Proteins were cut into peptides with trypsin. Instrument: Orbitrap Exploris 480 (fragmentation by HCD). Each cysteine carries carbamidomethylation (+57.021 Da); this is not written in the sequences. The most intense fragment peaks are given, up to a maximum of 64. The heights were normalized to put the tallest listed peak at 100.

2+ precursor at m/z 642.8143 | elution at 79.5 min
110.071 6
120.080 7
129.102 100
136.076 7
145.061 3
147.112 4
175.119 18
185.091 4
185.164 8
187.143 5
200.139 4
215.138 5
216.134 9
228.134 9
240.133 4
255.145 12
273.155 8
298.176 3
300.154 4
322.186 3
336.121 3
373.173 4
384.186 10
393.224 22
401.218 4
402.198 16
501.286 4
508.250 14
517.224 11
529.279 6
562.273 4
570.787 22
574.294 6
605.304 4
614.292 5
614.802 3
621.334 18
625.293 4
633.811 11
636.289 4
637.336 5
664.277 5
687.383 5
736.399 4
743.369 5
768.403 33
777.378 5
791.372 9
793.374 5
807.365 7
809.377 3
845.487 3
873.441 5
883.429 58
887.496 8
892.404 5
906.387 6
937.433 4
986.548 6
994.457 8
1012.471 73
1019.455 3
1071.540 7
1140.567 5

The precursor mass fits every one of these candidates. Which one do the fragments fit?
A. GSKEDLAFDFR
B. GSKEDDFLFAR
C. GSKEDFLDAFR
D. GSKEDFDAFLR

C.

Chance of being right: 99%
Peak assignments: 120.080 imm. F; 145.061 b2; 175.119 y1; 216.134 internal SK; 255.145 b3-H2O; 273.155 b3; 300.154 internal LDA; 322.186 y2; 373.173 internal KED; 384.186 b4-H2O; 393.224 y3; 402.198 b4; 508.250 y4; 517.224 b5; 562.273 y9-NH3++; 570.787 y9++; 621.334 y5; 633.811 precursor-H2O++; 768.403 y6; 777.378 b7; 883.429 y7; 892.404 b8; 994.457 y8-H2O; 1012.471 y8; 1140.567 y9